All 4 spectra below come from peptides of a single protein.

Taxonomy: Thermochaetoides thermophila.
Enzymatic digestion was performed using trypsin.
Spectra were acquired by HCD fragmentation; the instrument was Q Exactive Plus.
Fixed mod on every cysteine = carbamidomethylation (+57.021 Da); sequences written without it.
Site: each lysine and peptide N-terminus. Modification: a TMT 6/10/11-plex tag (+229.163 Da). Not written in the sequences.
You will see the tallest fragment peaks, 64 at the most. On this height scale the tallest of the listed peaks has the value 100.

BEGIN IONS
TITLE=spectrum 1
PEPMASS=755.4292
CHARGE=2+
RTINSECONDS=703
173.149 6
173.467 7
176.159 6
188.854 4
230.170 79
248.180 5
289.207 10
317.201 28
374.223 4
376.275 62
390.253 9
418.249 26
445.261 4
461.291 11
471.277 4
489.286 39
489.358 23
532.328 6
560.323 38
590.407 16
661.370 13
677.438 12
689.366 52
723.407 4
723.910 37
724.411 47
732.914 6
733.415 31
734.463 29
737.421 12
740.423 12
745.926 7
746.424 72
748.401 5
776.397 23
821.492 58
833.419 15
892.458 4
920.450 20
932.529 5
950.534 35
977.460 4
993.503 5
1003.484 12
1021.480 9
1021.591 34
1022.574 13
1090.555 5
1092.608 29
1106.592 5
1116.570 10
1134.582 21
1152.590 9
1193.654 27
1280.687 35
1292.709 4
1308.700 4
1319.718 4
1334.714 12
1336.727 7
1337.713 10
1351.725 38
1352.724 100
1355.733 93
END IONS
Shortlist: {"STAAESGSTLK": "99%"}
Ions assigned:
230.170: tag ion
289.207: a1
317.201: b1
376.275: y1
390.253: a2
418.249: b2
461.291: a3
471.277: b3-H2O
489.286: b3
489.358: y2
532.328: a4
560.323: b4
590.407: y3
661.370: a5
677.438: y4
689.366: b5
734.463: y5
746.424: precursor-H2O++
748.401: a6
776.397: b6
821.492: y6
833.419: b7
892.458: a8
920.450: b8
932.529: y7-H2O
950.534: y7
1003.484: b9-H2O
1092.608: y9
1106.592: a10
1116.570: b10-H2O
1134.582: b10
1193.654: y10

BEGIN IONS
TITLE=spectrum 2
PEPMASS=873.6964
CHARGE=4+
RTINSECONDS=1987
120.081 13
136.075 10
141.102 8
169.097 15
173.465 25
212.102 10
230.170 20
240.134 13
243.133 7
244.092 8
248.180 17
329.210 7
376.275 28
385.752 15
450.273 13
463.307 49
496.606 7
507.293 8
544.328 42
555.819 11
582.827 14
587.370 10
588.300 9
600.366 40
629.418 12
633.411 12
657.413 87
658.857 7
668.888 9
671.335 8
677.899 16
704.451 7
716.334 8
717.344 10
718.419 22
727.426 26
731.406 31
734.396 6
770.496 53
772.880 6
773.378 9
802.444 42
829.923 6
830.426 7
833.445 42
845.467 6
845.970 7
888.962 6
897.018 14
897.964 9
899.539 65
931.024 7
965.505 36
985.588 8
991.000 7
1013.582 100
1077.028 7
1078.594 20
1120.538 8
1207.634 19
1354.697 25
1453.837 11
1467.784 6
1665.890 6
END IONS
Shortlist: {"SLNILENPAASGDGEEPTLFELYAMHSK": "99%"}
Ions assigned:
120.081: immonium F
136.075: immonium Y
141.102: int PA-CO
169.097: int PA
212.102: int NP
230.170: tag ion
240.134: int PAA
243.133: int LE
244.092: int EN
376.275: y1
463.307: y2
544.328: b3
588.300: int PTLFE
600.366: y3
629.418: a4
657.413: b4
731.406: y4
734.396: y10++
770.496: b5
802.444: y5
833.445: y12++
888.962: y13-H2O++
897.964: y13++
899.539: b6
965.505: y6
985.588: a7
991.000: y15++
1013.582: b7
1077.028: y17++
1078.594: y7
1120.538: y18++
1207.634: y8
1354.697: y9
1467.784: y10
1665.890: y12

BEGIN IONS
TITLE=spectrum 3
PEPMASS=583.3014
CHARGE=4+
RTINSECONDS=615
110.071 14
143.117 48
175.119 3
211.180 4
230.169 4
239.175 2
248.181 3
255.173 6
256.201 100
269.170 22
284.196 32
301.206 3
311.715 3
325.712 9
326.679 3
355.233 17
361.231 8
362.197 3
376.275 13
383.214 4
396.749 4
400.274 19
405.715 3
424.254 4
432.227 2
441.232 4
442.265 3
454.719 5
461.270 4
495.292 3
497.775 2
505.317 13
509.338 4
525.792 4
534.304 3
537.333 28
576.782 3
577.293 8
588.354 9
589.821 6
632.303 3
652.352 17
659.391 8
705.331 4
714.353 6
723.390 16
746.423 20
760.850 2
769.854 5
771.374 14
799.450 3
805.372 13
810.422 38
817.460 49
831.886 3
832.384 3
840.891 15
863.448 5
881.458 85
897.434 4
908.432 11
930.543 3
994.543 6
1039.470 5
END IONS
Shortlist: {"AVHLAAEEQLMHGHGHHAR": "99%"}
Ions assigned:
110.071: immonium H
175.119: y1
230.169: tag ion
269.170: b3++
301.206: b1
325.712: b4++
361.231: b5++
383.214: y3
396.749: b6++
400.274: b2
454.719: y8++
461.270: b7++
509.338: a3
525.792: b8++
537.333: b3
576.782: y10++
577.293: y5
589.821: b9++
632.303: y11-NH3++
705.331: y12++
714.353: y6
760.850: y13-H2O++
769.854: y13++
771.374: y7
805.372: y14++
831.886: y15-H2O++
832.384: y15-NH3++
840.891: y15++
897.434: y16++
908.432: y8
1039.470: y9

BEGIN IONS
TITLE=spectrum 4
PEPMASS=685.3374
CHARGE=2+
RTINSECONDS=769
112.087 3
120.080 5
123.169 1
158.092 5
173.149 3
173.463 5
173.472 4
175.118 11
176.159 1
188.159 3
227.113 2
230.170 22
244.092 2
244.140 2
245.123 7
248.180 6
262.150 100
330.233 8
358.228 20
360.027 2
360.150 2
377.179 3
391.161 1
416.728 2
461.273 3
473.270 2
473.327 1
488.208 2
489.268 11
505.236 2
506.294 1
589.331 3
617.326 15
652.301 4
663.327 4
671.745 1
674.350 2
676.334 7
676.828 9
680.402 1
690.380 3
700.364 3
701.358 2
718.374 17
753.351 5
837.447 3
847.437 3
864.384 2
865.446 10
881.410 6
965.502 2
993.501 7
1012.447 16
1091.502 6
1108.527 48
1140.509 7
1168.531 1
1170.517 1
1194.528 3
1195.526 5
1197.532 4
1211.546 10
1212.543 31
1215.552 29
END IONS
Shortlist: {"QMQTFQDSR": "99%"}
Ions assigned:
112.087: immonium R-NH3
120.080: immonium F
158.092: y1-NH3
175.118: y1
230.170: tag ion
244.092: int QD
244.140: y2-H2O
245.123: y2-NH3
262.150: y2
330.233: a1
358.228: b1
360.150: y3-NH3
377.179: y3
391.161: int FQD
461.273: a2
488.208: y4-NH3
489.268: b2
505.236: y4
589.331: a3
617.326: b3
652.301: y5
676.334: precursor-H2O++
676.828: precursor-NH3++
690.380: a4
700.364: b4-H2O
718.374: b4
753.351: y6
837.447: a5
847.437: b5-H2O
864.384: y7-NH3
865.446: b5
881.410: y7
965.502: a6
993.501: b6
1012.447: y8
1091.502: b7-NH3
1108.527: b7

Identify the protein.
EDC4-like protein pdc1 beta-propeller domain-containing protein (CTHT_0007720, G0RYS4, Chaetomium thermophilum).